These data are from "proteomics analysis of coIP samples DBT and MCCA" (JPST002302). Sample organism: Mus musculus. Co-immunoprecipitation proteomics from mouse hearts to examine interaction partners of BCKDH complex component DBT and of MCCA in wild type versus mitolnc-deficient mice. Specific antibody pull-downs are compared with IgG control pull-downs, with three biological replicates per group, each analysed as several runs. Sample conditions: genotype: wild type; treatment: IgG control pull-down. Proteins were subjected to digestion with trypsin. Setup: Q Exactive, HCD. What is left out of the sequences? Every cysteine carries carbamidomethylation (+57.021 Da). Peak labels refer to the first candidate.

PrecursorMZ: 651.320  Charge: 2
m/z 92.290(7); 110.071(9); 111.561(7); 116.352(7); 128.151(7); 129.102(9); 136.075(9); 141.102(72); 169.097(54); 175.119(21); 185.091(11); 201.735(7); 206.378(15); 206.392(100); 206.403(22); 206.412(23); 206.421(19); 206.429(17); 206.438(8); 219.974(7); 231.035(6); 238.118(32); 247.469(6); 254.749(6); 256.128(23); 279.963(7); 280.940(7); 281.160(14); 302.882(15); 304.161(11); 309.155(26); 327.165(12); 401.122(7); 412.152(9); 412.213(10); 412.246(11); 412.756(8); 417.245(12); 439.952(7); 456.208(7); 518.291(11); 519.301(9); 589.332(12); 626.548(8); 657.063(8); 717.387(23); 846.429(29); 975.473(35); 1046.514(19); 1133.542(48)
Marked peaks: 141.102 is a2 | 169.097 is b2 | 175.119 is y1 | 238.118 is b3-18 | 256.128 is b3 | 304.161 is y2 | 309.155 is b4-18 | 327.165 is b4 | 417.245 is y3 | 456.208 is b5 | 518.291 is y4 | 589.332 is y5 | 717.387 is y6 | 846.429 is y7 | 975.473 is y8 | 1046.514 is y9 | 1133.542 is y10
Likeliest peptide: [Delta:H(2)C(2)]-AASAEEQATIER
Chance of being right: 80%
Neutral mass: 1300.625 Da